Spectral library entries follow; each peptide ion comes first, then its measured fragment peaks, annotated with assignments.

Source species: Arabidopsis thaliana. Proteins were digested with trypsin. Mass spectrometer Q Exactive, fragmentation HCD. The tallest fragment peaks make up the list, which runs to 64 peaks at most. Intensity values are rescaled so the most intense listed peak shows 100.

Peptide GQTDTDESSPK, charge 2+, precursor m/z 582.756
110.072 18
120.081 11
129.066 33
129.102 33 y1-18
130.087 5 y1-17
136.077 14
141.067 14
147.114 25 y1
152.034 18
156.078 11
169.061 76 b2-17
171.077 4
173.423 30
173.442 12
175.120 15
185.093 5 internal SP
186.088 79 b2
187.110 4
189.088 4 internal TD-28
199.072 5 internal TD-18
216.136 6
217.084 14 internal TD
226.157 17 y2-18
234.146 27
244.166 72 y2
251.153 6
262.144 6
287.136 10 b3
331.198 23 y3
341.219 38
346.182 4
349.162 6
350.170 4
353.204 5
365.190 5
367.129 4
368.213 10
395.208 5
396.206 19
400.226 4
418.229 31 y4
455.216 12
468.169 4
481.212 10 y9-18^2+
518.246 10
529.265 6 y5-18
531.269 6
536.241 5
545.249 5
547.276 31 y5
556.239 13
556.729 4
564.296 16
565.255 33
565.746 12
662.300 33 y6
716.348 22
718.253 4
763.351 58 y7
860.369 4 y8-18
878.376 47 y8
879.398 15
961.419 5 y9-18
979.423 100 y9
P(correct): 99%

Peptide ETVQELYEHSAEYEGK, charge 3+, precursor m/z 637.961
101.071 12 immonium Q
102.055 14 a1
110.072 19 immonium H
117.102 9
129.103 24 y1-18
130.087 9 y1-17
136.076 45 immonium Y
140.071 25
147.113 14 y1
158.081 10
173.129 18 internal TV-28
185.093 26
186.124 13 y2-18
195.077 18
201.124 6 internal TV
203.103 18 a2
204.135 67 y2
213.087 36 b2-18
215.139 16 internal EL-28
228.135 21 internal VQ
230.114 7 internal QE-28
231.098 14 b2
240.098 8 internal QE-18
241.082 8
243.134 8 internal EL
249.160 8
258.109 23 internal QE
266.151 16
267.107 6 internal EH
284.161 8
293.114 10 internal YE
294.146 21
312.156 15 b3-18
315.167 16 y3-18
329.182 10 internal TVQ
333.178 15 y3
357.178 11 internal VQE
371.193 9 internal QEL
425.177 6 internal EHSA
451.705 7 y8-18^2+
460.710 24 y8^2+
496.242 20 y4
516.229 16 y9-18^2+
525.232 11 y9^2+
569.256 6 b5-18
606.764 28 y10^2+
625.283 12 y5
663.305 24 y11^2+
696.321 17 y6
717.285 15
718.822 21 y12-18^2+
727.828 20 y12^2+
765.339 6 y7-18
773.844 6
774.334 13
782.853 12 y13-18^2+
783.349 100 y7
791.862 7 y13^2+
832.416 8
841.393 6 y14^2+
920.413 33 y8
1049.455 15 y9
1070.449 7
1212.517 7 y10
P(correct): 99%

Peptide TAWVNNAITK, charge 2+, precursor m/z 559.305
101.071 16
120.081 16
129.103 19 y1-18
130.086 9 y1-17
132.081 7
136.076 5
145.098 58 a2
147.077 13
147.113 21 y1
157.134 24 internal AI-28
159.078 5
159.092 100 immonium W
170.060 15
171.113 4
171.149 10
173.092 27 b2
173.129 8
173.422 21
173.441 11
175.119 8
185.128 16 internal AI
185.165 11
187.088 12
187.144 11 internal IT-28
197.129 9 internal IT-18
199.108 9
199.182 13
200.140 22
201.124 18
213.161 9
215.140 16 internal IT
216.099 9
226.119 5
227.177 15
228.135 9
229.094 8 internal NN
241.134 9
246.146 12
248.161 28 y2
258.127 5
258.161 26 internal WV-28
262.141 12
286.155 5 internal WV
299.173 8 internal NAI
300.128 19
314.208 24
328.154 16
329.183 10
333.179 26
359.170 15 b3
361.247 9 y3
376.187 10
399.201 11 internal VNNA
432.283 8 y4
444.283 12
464.749 29 y8-17^2+
503.748 11
546.329 11 y5
585.280 7
660.370 70 y6
759.438 67 y7
890.463 11
932.508 4
945.517 26 y8
P(correct): 99%

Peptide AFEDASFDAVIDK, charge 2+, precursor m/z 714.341
102.055 3 immonium E
120.081 72 immonium F
129.103 4 y1-18
130.087 3 y1-17
147.113 9 y1
171.113 2 internal AV
185.165 3 internal VI-28
187.072 3 internal DA
191.118 100 a2
199.072 2
201.124 3
213.160 4 internal VI
219.113 36 b2
227.067 5 internal ED-18
243.134 2
244.130 2 y2-18
245.078 6 internal ED
249.124 9 internal FE-28
258.109 3
262.140 21 y2
277.119 9 internal FE
284.197 3 internal AVI
286.140 5 internal DAV
298.105 4 internal EDA-18
314.172 8
316.114 4 internal EDA
334.140 6 internal FDA
348.157 4 b3
350.135 7 internal SFD
367.125 3
375.224 27 y3
385.135 4
385.246 3
392.146 9 internal FED
394.178 3
395.230 3
399.224 3 internal DAVI
403.161 5
413.241 11
421.173 11 internal DASF
433.209 4 internal FDAV
463.184 6 b4
474.294 12 y4
502.232 5
520.242 6
526.326 4
545.332 16 y5
546.344 2
573.269 2
589.222 3
591.280 4
607.237 6
647.232 5
660.360 16 y6
688.293 3
706.307 5
718.272 5
736.282 3
738.383 4
807.430 14 y7
894.460 23 y8
965.496 12 y9
1080.523 13 y10
1209.563 7 y11
P(correct): 99%

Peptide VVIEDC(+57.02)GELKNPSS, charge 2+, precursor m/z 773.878
129.103 19
157.097 10 internal PS-28
171.150 98 a2
173.430 7
185.093 21 internal PS
185.165 8 internal VI-28
193.082 7 y2
199.145 100 b2
212.103 9 internal NP
213.160 7 internal VI
215.140 17 internal IE-28
242.187 11 internal LK
243.134 22 internal IE
253.130 5
254.114 8
267.207 6
272.125 5 y3-18
276.065 7 internal DC(+57.02)
290.135 60 y3
312.229 16 b3
342.203 5 internal VIE
347.102 14 internal C(+57.02)GE
356.230 8 internal LKN
358.162 19 internal IED
386.163 4
387.098 8
404.178 17 y4
428.252 4 internal GELK
441.272 6 b4
444.119 5
460.188 8 internal C(+57.02)GEL
462.130 15 internal EDC(+57.02)G
532.274 31 y5
542.296 12
556.301 5 b5
573.163 10
575.214 11
591.172 12
645.359 16 y6
676.261 5
684.318 5
685.302 8
686.242 6
702.325 13
703.315 6
704.255 18
799.342 7
800.328 7
803.317 5
817.350 22
831.424 10 y8
902.396 10 b8
928.387 9
929.378 8
946.398 15
991.453 8 y9
1015.479 5 b9
1041.470 5
1042.461 6
1059.480 13
1074.556 10
1106.482 8 y10
1235.530 4 y11
1257.618 6 b11
P(correct): 99%